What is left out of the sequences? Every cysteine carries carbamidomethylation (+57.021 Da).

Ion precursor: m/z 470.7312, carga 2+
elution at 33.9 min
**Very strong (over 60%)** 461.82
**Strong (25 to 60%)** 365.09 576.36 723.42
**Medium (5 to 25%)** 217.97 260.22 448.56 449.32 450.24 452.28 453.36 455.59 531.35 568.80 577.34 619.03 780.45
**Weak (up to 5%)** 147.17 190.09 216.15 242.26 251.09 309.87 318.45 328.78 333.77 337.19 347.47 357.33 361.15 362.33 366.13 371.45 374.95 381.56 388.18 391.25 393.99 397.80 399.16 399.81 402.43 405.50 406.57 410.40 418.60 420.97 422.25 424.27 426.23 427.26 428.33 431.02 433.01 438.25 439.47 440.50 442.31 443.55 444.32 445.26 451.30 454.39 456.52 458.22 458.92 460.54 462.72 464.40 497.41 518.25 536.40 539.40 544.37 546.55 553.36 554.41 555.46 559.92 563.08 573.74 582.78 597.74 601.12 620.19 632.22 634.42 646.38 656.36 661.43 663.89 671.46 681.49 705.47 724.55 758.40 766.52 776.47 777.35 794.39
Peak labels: y2 +LK 260.22, y3 +Q 388.18, y5 +TS 576.36, y6 +F 723.42, y7 +G 780.45, b3 +CGF 365.09, b7 794.39, b7-NH3 777.35, a3 337.19, parent-H2O++ 461.82, b3 13C 366.13, y5 13C 577.34, y6 13C 724.55
Leading candidate: CGFTSQLK [98%]
Modified residues: only the fixed ones; Elemental formula: C40H65N11O13S; Calculated monoisotopic mass: 939.4484 Da; Matched intensity: 47%; Backbone bonds with an ion: 6 of 7; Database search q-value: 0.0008; Protein match: Glutathione peroxidase homolog BsaA (bsaA, P52035); Position in protein: 35-42; Organism: Bacillus subtilis

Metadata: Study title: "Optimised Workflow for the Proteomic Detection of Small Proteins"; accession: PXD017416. organism=Bacillus subtilis subsp. subtilis str. 168. It compares small protein enrichment on small-pore solid phase material, alternative proteases to trypsin (Lys-C, Arg-C, chymotrypsin) and a proteogenomic search database, and applies the protocol to cells grown under 14 conditions. Sample details: strain: 168 trp+; material: cells; extract: Lys-C digest; method: LTQ Orbitrap Elite, CID. Digested with trypsin. Fragmentation used: CID. Fragment tolerance: 0.5 m/z.